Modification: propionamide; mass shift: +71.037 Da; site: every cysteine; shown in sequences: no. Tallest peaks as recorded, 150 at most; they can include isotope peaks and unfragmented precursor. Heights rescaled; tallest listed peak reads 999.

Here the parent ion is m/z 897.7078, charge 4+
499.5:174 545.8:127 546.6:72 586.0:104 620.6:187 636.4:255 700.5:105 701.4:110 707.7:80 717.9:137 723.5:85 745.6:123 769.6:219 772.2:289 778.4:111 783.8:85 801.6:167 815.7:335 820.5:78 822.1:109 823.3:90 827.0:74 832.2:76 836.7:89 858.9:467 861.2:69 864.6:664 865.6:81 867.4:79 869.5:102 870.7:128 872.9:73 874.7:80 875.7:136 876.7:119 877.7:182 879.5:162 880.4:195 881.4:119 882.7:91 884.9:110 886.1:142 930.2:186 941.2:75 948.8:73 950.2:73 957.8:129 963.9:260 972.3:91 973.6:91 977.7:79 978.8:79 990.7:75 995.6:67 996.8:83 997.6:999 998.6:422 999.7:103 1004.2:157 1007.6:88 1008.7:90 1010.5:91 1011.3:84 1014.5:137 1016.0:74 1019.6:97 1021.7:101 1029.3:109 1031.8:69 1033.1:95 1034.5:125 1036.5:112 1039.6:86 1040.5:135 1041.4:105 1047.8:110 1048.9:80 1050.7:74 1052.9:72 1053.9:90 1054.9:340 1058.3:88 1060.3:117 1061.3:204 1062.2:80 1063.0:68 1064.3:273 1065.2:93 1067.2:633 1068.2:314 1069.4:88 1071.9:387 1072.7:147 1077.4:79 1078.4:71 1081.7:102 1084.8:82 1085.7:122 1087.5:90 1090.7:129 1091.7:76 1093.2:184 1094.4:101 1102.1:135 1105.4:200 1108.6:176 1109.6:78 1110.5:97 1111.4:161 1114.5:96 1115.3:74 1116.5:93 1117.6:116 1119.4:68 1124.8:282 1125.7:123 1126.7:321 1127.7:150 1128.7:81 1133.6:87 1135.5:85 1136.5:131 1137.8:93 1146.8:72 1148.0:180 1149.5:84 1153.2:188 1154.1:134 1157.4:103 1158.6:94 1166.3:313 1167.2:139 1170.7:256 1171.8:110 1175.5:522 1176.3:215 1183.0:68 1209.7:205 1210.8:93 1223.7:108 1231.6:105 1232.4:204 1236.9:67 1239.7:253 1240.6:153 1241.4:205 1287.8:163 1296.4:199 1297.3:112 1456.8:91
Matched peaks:
700.5: y6
801.6: y7
997.6: y9
1126.7: y10
1067.2: y19^2
1124.8: y20^2
995.6: b10
950.2: b18^2
1007.6: b19^2
1296.4: b24^2
977.7: b10-H2O
832.2: b16-H2O^2
1108.6: b11 or y10-H2O
1166.3: b22-H2O^2 or y21-H2O^2
1175.5: y21^2 or b22^2
1239.7: y11 or b12
998.6: y9 isotope
1127.7: y10 isotope
Candidate: VVLVNSNPATIMTDPQFADATYIEPVTPEVVEK
Match confidence: 0.90
Mods: none; Chemical formula: C161H255N37O53S; Calculated mass: 3586.8117 Da; Mass error: -2.7 ppm; Bonds covered: 9 of 32; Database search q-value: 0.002; Precursor neutral mass: 3586.802 Da; Stretches of unproven order: V1-T10, I11-T13, P15-A18, A20-I23, P25-V26, P28-K33

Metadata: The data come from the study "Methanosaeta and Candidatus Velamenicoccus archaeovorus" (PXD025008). Proteins were proteolysed with trypsin. Recorded with CID fragmentation (instrument: LTQ Orbitrap Velos). Fragment m/z values are accurate only to about 0.5.